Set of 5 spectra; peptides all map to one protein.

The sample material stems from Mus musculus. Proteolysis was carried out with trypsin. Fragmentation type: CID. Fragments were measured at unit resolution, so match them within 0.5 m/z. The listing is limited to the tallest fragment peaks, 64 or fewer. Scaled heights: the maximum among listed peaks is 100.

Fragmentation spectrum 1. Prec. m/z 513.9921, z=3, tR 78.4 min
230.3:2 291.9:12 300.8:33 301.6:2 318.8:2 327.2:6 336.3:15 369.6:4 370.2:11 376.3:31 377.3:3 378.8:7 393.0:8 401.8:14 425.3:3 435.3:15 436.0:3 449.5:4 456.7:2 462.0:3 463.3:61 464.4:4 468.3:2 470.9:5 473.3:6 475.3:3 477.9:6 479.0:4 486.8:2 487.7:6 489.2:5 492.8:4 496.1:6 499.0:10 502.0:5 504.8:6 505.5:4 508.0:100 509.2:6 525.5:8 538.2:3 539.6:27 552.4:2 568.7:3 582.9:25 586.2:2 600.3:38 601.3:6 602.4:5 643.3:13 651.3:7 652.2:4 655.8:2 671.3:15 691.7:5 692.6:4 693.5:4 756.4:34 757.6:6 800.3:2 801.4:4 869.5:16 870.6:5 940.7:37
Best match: (+229.16)-VGSLGLLAHSK(+229.16), probability 99%
Fragment annotation:
230.3 2 unknown
291.9 12 unknown
300.8 33 y3^2
301.6 2 unknown
318.8 2 unknown
327.2 6 unknown
336.3 15 y4^2
369.6 4 unknown
370.2 11 b6-H2O^2 or b6-NH3^2
376.3 31 y1
377.3 3 y1 isotope
378.8 7 unknown
393.0 8 y5^2
401.8 14 unknown
425.3 3 unknown
435.3 15 b7^2
436.0 3 unknown
449.5 4 unknown
456.7 2 unknown
462.0 3 unknown
463.3 61 y2
464.4 4 y2 isotope
468.3 2 unknown
470.9 5 unknown
473.3 6 b3
475.3 3 unknown
477.9 6 y7^2
479.0 4 unknown
486.8 2 unknown
487.7 6 unknown
489.2 5 unknown
492.8 4 unknown
496.1 6 unknown
499.0 10 unknown
502.0 5 unknown
504.8 6 unknown
505.5 4 unknown
508.0 100 precursor-H2O^3
509.2 6 unknown
525.5 8 y8-H2O^2
538.2 3 unknown
539.6 27 b9^2
552.4 2 unknown
568.7 3 unknown
582.9 25 b10^2
586.2 2 unknown
600.3 38 y3
601.3 6 y3 isotope
602.4 5 unknown
643.3 13 b5
651.3 7 unknown
652.2 4 unknown
655.8 2 unknown
671.3 15 y4
691.7 5 unknown
692.6 4 unknown
693.5 4 unknown
756.4 34 b6
757.6 6 unknown
800.3 2 unknown
801.4 4 unknown
869.5 16 b7
870.6 5 b7 isotope
940.7 37 b8

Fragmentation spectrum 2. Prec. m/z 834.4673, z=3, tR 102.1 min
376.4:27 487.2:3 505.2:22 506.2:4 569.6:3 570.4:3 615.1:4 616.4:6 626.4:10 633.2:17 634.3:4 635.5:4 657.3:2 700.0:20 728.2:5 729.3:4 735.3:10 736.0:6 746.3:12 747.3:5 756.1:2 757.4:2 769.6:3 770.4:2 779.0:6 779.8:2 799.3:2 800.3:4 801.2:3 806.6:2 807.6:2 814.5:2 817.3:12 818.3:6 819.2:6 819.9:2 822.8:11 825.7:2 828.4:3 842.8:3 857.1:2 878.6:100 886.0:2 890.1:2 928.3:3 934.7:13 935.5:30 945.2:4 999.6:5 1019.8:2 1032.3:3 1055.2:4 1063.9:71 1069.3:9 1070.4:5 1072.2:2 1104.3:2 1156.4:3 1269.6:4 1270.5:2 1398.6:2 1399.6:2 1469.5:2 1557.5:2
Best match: (+229.16)-LEGQVEALSLEASQALQEK(+229.16), probability 99%
Fragment annotation:
376.4 27 y1
487.2 3 y2-H2O
505.2 22 y2
506.2 4 y2 isotope
569.6 3 unknown
570.4 3 unknown
615.1 4 unknown
616.4 6 unknown
626.4 10 b10-H2O^2
633.2 17 y3
634.3 4 y3 isotope
635.5 4 unknown
657.3 2 b4
700.0 20 b11^2
728.2 5 unknown
729.3 4 unknown
735.3 10 b12^2
736.0 6 unknown
746.3 12 y4
747.3 5 y4 isotope
756.1 2 unknown
757.4 2 unknown
769.6 3 unknown
770.4 2 unknown
779.0 6 b13^2
779.8 2 unknown
799.3 2 unknown
800.3 4 unknown
801.2 3 unknown
806.6 2 unknown
807.6 2 unknown
814.5 2 unknown
817.3 12 y5
818.3 6 y5 isotope
819.2 6 unknown
819.9 2 unknown
822.8 11 unknown
825.7 2 unknown
828.4 3 precursor-H2O^3
842.8 3 b14^2
857.1 2 unknown
878.6 100 b15^2
886.0 2 unknown
890.1 2 unknown
928.3 3 unknown
934.7 13 unknown
935.5 30 b16^2
945.2 4 unknown
999.6 5 unknown
1019.8 2 unknown
1032.3 3 y7
1055.2 4 unknown
1063.9 71 b18^2
1069.3 9 b8
1070.4 5 b8 isotope
1072.2 2 unknown
1104.3 2 unknown
1156.4 3 b9
1269.6 4 b10
1270.5 2 b10 isotope
1398.6 2 b11
1399.6 2 b11 isotope
1469.5 2 b12
1557.5 2 unknown

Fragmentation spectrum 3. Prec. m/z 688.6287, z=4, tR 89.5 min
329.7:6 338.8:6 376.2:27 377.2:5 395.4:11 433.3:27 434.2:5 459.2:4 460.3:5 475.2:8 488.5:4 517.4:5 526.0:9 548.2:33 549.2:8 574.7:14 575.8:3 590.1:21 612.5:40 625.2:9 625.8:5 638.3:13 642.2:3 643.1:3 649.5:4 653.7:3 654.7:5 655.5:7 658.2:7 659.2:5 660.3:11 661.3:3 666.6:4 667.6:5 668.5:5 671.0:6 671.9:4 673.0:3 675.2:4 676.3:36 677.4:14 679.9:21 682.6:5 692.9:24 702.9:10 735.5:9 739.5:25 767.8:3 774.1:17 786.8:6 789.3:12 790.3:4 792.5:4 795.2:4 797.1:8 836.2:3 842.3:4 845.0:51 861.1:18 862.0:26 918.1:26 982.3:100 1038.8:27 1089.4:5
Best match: (+229.16)-EHLVQTLQAEVDELQIQDGK(+229.16), probability 99%
Fragment annotation:
329.7 6 unknown
338.8 6 unknown
376.2 27 y1
377.2 5 y1 isotope
395.4 11 y5^2
433.3 27 y2
434.2 5 y2 isotope
459.2 4 unknown
460.3 5 unknown
475.2 8 unknown
488.5 4 unknown
517.4 5 unknown
526.0 9 b7^2
548.2 33 y3
549.2 8 y3 isotope
574.7 14 unknown
575.8 3 unknown
590.1 21 b8^2
612.5 40 unknown
625.2 9 b9^2
625.8 5 unknown
638.3 13 unknown
642.2 3 unknown
643.1 3 unknown
649.5 4 unknown
653.7 3 unknown
654.7 5 unknown
655.5 7 unknown
658.2 7 y4-H2O
659.2 5 unknown
660.3 11 unknown
661.3 3 unknown
666.6 4 unknown
667.6 5 unknown
668.5 5 unknown
671.0 6 unknown
671.9 4 unknown
673.0 3 unknown
675.2 4 unknown
676.3 36 y4
677.4 14 y4 isotope
679.9 21 unknown
682.6 5 unknown
692.9 24 unknown
702.9 10 unknown
735.5 9 unknown
739.5 25 b11^2
767.8 3 unknown
774.1 17 unknown
786.8 6 unknown
789.3 12 y5
790.3 4 y5 isotope
792.5 4 unknown
795.2 4 unknown
797.1 8 unknown
836.2 3 unknown
842.3 4 unknown
845.0 51 unknown
861.1 18 unknown
862.0 26 unknown
918.1 26 b14^2
982.3 100 b15^2
1038.8 27 b16^2
1089.4 5 unknown

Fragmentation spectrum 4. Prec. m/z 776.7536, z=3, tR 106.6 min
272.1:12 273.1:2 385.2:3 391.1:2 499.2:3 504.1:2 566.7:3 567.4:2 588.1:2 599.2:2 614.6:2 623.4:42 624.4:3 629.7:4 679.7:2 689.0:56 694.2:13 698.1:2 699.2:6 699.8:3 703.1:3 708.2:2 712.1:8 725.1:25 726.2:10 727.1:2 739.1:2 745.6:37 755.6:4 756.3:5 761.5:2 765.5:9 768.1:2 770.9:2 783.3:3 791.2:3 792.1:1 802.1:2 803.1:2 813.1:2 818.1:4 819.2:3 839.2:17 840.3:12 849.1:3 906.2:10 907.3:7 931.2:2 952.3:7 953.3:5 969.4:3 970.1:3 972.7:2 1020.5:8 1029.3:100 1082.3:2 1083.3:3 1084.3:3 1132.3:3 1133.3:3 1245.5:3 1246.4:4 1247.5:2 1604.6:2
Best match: (+229.16)-LFSTLDPELMLNPENLPR, probability 99%
Fragment annotation:
272.1 12 y2
273.1 2 unknown
385.2 3 unknown
391.1 2 unknown
499.2 3 y4
504.1 2 unknown
566.7 3 unknown
567.4 2 unknown
588.1 2 unknown
599.2 2 unknown
614.6 2 unknown
623.4 42 b9^2
624.4 3 unknown
629.7 4 unknown
679.7 2 unknown
689.0 56 b10^2
694.2 13 unknown
698.1 2 unknown
699.2 6 unknown
699.8 3 unknown
703.1 3 unknown
708.2 2 unknown
712.1 8 y12^2
725.1 25 y6
726.2 10 y6 isotope
727.1 2 unknown
739.1 2 unknown
745.6 37 b11^2
755.6 4 unknown
756.3 5 unknown
761.5 2 unknown
765.5 9 unknown
768.1 2 unknown
770.9 2 unknown
783.3 3 unknown
791.2 3 b5
792.1 1 b5 isotope
802.1 2 unknown
803.1 2 unknown
813.1 2 unknown
818.1 4 unknown
819.2 3 unknown
839.2 17 y7
840.3 12 unknown
849.1 3 unknown
906.2 10 b6
907.3 7 b6 isotope
931.2 2 unknown
952.3 7 y8
953.3 5 y8 isotope
969.4 3 unknown
970.1 3 unknown
972.7 2 unknown
1020.5 8 b16-NH3^2 or b16-H2O^2
1029.3 100 b16^2
1082.3 2 unknown
1083.3 3 y9
1084.3 3 y9 isotope
1132.3 3 b8
1133.3 3 unknown
1245.5 3 b9
1246.4 4 unknown
1247.5 2 unknown
1604.6 2 unknown

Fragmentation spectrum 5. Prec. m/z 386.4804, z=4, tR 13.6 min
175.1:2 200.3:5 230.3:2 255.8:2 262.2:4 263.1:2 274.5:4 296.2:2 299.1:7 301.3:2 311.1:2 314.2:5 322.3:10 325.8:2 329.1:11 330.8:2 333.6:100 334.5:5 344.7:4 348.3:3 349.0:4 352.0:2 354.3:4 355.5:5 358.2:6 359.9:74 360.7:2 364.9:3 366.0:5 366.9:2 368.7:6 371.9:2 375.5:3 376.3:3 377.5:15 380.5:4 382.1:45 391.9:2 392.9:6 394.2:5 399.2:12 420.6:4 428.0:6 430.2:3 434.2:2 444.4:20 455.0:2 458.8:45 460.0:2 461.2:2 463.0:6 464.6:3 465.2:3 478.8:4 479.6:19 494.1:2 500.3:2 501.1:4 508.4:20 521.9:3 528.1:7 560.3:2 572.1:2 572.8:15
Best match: (+229.16)-K(+229.16)TVEVEHSR, probability 99%
Fragment annotation:
175.1 2 unknown
200.3 5 unknown
230.3 2 unknown
255.8 2 unknown
262.2 4 y2
263.1 2 unknown
274.5 4 unknown
296.2 2 unknown
299.1 7 unknown
301.3 2 unknown
311.1 2 unknown
314.2 5 unknown
322.3 10 unknown
325.8 2 unknown
329.1 11 unknown
330.8 2 unknown
333.6 100 unknown
334.5 5 unknown
344.7 4 unknown
348.3 3 unknown
349.0 4 unknown
352.0 2 unknown
354.3 4 unknown
355.5 5 unknown
358.2 6 unknown
359.9 74 unknown
360.7 2 unknown
364.9 3 unknown
366.0 5 unknown
366.9 2 unknown
368.7 6 unknown
371.9 2 unknown
375.5 3 unknown
376.3 3 unknown
377.5 15 unknown
380.5 4 unknown
382.1 45 precursor-H2O^4
391.9 2 unknown
392.9 6 unknown
394.2 5 unknown
399.2 12 y3
420.6 4 unknown
428.0 6 unknown
430.2 3 unknown
434.2 2 unknown
444.4 20 unknown
455.0 2 unknown
458.8 45 b4^2
460.0 2 unknown
461.2 2 unknown
463.0 6 unknown
464.6 3 unknown
465.2 3 unknown
478.8 4 unknown
479.6 19 unknown
494.1 2 unknown
500.3 2 unknown
501.1 4 unknown
508.4 20 b5^2
521.9 3 unknown
528.1 7 unknown
560.3 2 unknown
572.1 2 unknown
572.8 15 b6^2

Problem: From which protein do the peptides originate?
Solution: Golgin subfamily A member 3 (Golga3, P55937).

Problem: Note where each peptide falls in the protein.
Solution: LFSTLDPELMLNPENLPR (183-200), VGSLGLLAHSK (223-233), LEGQVEALSLEASQALQEK (413-431), KTVEVEHSR (891-899), EHLVQTLQAEVDELQIQDGK (1223-1242).

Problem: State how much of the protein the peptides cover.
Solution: 77 out of 1487 residues (5%).